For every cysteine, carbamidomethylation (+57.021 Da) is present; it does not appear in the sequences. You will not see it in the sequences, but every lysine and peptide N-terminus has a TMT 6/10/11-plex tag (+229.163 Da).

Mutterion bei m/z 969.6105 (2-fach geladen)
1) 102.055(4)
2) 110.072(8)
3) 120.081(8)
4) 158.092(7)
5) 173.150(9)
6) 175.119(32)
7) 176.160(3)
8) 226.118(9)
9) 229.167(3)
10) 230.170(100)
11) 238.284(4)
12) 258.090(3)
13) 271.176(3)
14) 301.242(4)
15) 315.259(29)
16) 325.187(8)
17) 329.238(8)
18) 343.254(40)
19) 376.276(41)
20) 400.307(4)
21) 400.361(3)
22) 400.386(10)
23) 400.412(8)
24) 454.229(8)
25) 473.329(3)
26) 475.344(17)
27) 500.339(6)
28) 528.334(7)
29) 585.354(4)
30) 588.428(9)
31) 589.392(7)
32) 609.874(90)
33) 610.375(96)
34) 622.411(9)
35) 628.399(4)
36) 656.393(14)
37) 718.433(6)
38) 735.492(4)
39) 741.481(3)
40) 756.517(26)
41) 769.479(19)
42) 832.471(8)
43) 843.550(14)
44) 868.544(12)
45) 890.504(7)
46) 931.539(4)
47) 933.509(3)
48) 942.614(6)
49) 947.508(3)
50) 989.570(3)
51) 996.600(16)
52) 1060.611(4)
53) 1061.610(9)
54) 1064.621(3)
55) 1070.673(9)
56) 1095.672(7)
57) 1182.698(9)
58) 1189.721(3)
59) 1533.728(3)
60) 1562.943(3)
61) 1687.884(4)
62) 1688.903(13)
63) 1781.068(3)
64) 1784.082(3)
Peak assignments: 376.276 y1 +K, 475.344 y2 +V, 588.428 y3 +L, 756.517 y5 +PA, 843.550 y6 +S, 942.614 y7 +V, 1070.673 y8 +Q, 343.254 b1 +L, 528.334 b3 +GQ, 585.354 b4 +G, 656.393 b5 +A, 769.479 b6 +L, 868.544 b7 +V, 996.600 b8 +Q, 1095.672 b9 +V, 1182.698 b10 +S, 1562.943 b14, 315.259 a1, 500.339 a3, 628.399 a5, 741.481 a6, 230.170 whole tag
First choice: LGQGALVQVSPALVK, high
Mods: only the fixed ones; Matched intensity: 48%; Backbone bonds with an ion: 12 of 14; Source protein: Exosome complex component RRP4 (Exosc2, A6JU28); Organism: Rattus norvegicus; Observed mass: 1937.206 Da; Stretches of unproven order: G2-Q3, P11-A12

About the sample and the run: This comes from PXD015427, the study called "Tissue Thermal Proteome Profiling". organism=Rattus norvegicus. The protein sample was treated with trypsin for digestion. For these measurements the instrument was Q Exactive and fragmentation was done by HCD.